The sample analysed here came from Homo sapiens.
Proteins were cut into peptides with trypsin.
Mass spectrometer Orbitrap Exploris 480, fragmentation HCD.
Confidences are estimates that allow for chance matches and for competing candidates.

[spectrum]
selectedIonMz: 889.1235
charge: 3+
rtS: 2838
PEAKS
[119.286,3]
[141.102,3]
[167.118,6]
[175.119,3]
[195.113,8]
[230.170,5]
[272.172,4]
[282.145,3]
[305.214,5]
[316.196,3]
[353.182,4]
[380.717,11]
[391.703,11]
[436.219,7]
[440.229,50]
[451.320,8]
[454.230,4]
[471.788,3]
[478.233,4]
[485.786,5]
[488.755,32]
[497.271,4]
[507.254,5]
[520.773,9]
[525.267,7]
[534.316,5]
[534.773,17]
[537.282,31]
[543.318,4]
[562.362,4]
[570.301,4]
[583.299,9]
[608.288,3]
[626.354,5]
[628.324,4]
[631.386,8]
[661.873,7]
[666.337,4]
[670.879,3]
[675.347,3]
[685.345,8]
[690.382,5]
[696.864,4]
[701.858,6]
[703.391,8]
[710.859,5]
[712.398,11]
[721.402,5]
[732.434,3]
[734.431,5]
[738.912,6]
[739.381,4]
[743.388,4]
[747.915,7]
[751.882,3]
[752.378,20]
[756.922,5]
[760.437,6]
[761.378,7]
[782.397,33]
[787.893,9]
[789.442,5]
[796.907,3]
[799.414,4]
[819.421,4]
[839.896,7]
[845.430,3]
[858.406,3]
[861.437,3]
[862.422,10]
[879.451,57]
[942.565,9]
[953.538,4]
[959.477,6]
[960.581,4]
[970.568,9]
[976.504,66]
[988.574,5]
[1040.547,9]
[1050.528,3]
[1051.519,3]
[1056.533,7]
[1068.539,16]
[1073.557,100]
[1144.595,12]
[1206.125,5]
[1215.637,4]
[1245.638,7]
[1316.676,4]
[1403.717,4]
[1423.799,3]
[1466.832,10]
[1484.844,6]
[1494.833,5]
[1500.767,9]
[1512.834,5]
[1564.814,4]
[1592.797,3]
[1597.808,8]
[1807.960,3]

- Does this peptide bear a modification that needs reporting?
  Affirmative: a TMTpro tag on the N-terminus and phosphorylation on S3.

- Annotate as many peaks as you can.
  175.119 (y1), 272.172 (y2), 628.324 (y5), 685.345 (y6), 782.397 (y7), 391.703 (y7(2+)), 879.451 (y8), 440.229 (y8(2+)), 976.504 (y9), 488.755 (y9(2+)), 1073.557 (y10), 537.282 (y10(2+)), 1144.595 (y11), 1245.638 (y12), 1316.676 (y13), 1403.717 (y14), 1500.767 (y15), 1597.808 (y16), 799.414 (y16(2+)), 1807.960 (y18), 562.362 (b2), 858.406 (b4), 478.233 (b5(2+)), 1068.539 (b6), 534.773 (b6(2+)), 583.299 (b7(2+)), 675.347 (b9(2+)), 710.859 (b10(2+)), 761.378 (b11(2+)), 1592.797 (b12), 796.907 (b12(2+)), 845.430 (b13(2+)), 862.422 (y8-NH3), 959.477 (y9-NH3), 1056.533 (y10-NH3), 631.386 (b3-H3PO4), 316.196 (b3-H3PO4(2+)), 760.437 (b4-H3PO4), 380.717 (b4-H3PO4(2+)), 970.568 (b6-H3PO4), 1050.528 (b6-H2O), 1051.519 (b6-NH3), 485.786 (b6-H3PO4(2+)), 534.316 (b7-H3PO4(2+)), 626.354 (b9-H3PO4(2+)), 666.337 (b9-H2O(2+)), 661.873 (b10-H3PO4(2+)), 701.858 (b10-H2O(2+)), 1423.799 (b11-H3PO4), 712.398 (b11-H3PO4(2+)), 752.378 (b11-H2O(2+)), 1494.833 (b12-H3PO4), 747.915 (b12-H3PO4(2+)), 787.893 (b12-H2O(2+)), 1040.547 (a6), 1564.814 (a12), 167.118 (int. PP-CO), 195.113 (int. PP), 282.145 (int. PPS), 353.182 (int. PPSA), 454.230 (int. PPSAT), 525.267 (int. PPSATA), 608.288 (int. PPGPMQ), 305.214 (whole tag)

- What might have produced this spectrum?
  [+304.2071]-TRS[+79.9663]EPLPPSATAPPPPGPMQPR
Match probability: 90%
Other possibilities: [+304.2071]-T[+79.9663]RSEPLPPSATAPPPPGPMQPR, probability 10%

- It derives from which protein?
  Histone deacetylase 7 (HDAC7, Q8WUI4), residues 356 to 377.

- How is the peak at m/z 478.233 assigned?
  At m/z 478.233 the ion is b5(2+), which denotes the first 5 residues (TRSEP), charge 2+.

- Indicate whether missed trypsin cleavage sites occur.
  1 altogether: after R2.